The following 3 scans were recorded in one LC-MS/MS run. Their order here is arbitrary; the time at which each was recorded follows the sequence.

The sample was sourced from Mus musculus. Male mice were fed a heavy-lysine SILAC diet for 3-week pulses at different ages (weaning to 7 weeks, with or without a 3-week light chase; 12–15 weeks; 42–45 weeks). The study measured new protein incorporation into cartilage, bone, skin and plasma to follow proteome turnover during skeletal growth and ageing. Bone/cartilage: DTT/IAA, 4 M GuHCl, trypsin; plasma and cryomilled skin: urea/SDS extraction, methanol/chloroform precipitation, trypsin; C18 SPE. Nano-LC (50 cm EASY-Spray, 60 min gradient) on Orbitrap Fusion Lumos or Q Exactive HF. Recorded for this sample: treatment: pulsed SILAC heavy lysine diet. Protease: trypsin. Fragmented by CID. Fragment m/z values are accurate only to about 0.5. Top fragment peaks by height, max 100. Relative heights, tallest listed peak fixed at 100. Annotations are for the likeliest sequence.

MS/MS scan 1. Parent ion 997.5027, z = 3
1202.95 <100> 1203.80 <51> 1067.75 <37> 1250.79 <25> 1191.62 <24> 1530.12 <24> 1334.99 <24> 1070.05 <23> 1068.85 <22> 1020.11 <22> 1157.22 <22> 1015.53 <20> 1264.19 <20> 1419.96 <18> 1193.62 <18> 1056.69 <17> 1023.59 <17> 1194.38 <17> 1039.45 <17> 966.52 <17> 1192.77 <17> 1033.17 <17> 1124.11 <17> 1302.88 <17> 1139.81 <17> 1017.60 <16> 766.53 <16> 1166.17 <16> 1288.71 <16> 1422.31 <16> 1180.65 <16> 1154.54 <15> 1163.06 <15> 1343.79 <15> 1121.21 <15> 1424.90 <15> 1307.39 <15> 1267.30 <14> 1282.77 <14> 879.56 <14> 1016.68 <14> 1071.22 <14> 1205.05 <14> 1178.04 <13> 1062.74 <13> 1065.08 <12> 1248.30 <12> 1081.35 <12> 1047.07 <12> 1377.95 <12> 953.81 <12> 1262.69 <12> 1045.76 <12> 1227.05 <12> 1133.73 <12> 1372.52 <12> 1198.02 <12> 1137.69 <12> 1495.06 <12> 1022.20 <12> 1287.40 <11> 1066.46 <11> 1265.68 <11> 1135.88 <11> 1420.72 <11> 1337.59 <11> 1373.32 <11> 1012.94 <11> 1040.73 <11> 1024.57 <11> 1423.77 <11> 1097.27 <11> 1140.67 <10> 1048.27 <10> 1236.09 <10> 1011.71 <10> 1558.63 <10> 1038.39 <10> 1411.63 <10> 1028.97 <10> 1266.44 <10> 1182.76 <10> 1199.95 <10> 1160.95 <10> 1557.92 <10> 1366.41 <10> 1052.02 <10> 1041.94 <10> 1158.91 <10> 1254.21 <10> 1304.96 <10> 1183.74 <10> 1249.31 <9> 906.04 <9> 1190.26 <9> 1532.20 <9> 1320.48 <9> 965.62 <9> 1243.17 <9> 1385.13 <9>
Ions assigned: y7 at 766.53, y8 at 879.56, y9 at 966.52, y10 at 1067.75, y11 at 1180.65, y12 at 1343.79, y19++ at 1017.60, y23++ at 1202.95, y24++ at 1267.30, y25++ at 1302.88, b19++ at 1012.94, b20++ at 1056.69, b27++ at 1419.96, y10 isotope at 1068.85
Sequences that fit:
* EEQAEPDGTEVADK(+6)AAYLTSLNSADLLK(+6) 99%
Retention time: 60.9 min

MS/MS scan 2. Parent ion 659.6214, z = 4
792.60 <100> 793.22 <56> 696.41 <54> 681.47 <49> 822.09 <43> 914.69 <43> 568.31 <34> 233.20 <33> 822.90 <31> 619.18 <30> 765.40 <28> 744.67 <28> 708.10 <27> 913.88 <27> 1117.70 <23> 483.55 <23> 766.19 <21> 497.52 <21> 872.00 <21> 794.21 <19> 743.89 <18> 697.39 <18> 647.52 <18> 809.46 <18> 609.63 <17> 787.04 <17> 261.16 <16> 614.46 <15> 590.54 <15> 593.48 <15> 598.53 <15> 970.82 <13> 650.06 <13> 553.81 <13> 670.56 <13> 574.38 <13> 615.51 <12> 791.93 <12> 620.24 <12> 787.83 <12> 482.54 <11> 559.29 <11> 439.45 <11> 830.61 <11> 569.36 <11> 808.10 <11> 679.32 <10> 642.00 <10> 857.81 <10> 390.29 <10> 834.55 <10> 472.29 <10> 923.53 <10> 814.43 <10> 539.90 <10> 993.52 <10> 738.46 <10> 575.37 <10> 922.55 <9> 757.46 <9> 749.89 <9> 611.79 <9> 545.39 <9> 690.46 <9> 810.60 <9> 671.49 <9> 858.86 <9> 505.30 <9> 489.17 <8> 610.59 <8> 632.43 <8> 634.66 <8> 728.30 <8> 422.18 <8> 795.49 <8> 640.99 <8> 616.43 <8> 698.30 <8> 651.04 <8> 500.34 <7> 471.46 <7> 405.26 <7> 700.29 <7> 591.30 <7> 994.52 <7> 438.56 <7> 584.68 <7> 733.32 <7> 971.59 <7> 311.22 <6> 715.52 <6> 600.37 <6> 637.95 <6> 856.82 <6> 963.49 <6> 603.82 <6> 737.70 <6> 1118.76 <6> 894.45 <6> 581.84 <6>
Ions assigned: y3 at 311.22, y4 at 439.45, y5 at 568.31, y6 at 696.41, y7 at 809.46, y7++ at 405.26, y8 at 922.55, y10++ at 590.54, y12++ at 708.10, y13++ at 765.40, y20+++ at 792.60, b2 at 261.16, b3 at 390.29, b7 at 894.45, b9++ at 553.81, b14++ at 857.81, b16++ at 970.82, y4-NH3 at 422.18, y6-NH3 at 679.32, b4-H2O at 500.34, a2 at 233.20, b8++ or y9++ at 497.52, y14++ or b13++ at 822.09, y9 or b8 at 993.52, y5 isotope at 569.36, y6 isotope at 697.39, y7 isotope at 810.60
Sequences that fit:
* FLEQQNK(+6)VLDTK(+6)WALLQEQGTK(+6) 99%
Retention time: 59.8 min

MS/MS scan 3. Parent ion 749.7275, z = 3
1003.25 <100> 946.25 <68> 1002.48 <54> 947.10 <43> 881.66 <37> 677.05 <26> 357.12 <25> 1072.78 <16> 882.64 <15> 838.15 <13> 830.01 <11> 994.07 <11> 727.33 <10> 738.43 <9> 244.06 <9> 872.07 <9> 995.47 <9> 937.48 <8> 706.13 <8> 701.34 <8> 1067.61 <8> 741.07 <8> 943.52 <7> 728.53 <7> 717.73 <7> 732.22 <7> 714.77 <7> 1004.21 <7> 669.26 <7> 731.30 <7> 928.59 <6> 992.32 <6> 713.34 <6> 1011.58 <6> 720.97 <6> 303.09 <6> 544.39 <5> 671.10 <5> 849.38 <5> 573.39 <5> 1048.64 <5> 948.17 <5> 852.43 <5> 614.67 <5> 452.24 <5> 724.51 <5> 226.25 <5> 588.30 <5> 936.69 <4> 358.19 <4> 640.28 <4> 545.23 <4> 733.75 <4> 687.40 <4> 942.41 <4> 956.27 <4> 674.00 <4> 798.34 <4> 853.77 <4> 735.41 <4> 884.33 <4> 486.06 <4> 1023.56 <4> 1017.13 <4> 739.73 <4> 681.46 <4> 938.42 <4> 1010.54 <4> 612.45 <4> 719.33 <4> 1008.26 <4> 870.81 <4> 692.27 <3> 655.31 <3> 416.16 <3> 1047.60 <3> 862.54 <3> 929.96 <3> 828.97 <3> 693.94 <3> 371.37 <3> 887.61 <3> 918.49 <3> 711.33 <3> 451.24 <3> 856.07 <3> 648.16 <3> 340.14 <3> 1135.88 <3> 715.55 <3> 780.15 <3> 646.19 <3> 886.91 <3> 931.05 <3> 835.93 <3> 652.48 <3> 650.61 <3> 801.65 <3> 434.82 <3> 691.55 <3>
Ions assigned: y3 at 416.16, y5 at 588.30, y8 at 943.52, y14++ at 838.15, y15++ at 881.66, y16++ at 946.25, y17++ at 1002.48, b2 at 244.06, b3 at 357.12, y16-NH3++ or y16-H2O++ at 937.48, b3 isotope at 358.19
Sequences that fit:
* NELESYAYSLK(+6)NQIGDK(+6)EK(+6) 99%
Retention time: 47.7 min